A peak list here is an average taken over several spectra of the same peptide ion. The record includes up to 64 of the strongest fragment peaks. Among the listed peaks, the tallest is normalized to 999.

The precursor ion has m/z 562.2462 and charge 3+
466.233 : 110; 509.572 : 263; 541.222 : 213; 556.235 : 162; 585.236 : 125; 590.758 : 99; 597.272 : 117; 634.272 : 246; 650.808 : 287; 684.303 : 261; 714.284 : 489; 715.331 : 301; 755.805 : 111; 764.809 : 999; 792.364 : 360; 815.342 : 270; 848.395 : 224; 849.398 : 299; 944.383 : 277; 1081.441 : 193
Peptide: GVTC[Carbamidomethyl]SVHEMSMYQR
Reliability: 99%
Modified residues: carbamidomethylation on C4
Formula: C68H109N21O23S3
Monoisotopic mass: 1683.7167 Da
Intensity explained: 66%
Bonds covered: 11 of 13
Order not fixed by the main ion series: G1-V2, Y12-Q13
Peaks accounted for: 466.233 -> y3; 541.222 -> y8²⁺; 556.235 -> precursor-H2O³⁺; 590.758 -> y9²⁺; 597.272 -> y4; 634.272 -> y10²⁺; 684.303 -> y5; 714.284 -> y11²⁺; 755.805 -> b13²⁺; 764.809 -> y12²⁺; 815.342 -> y6; 944.383 -> y7; 1081.441 -> y8

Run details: Sample: Zea mays. Fragmentation used: CID.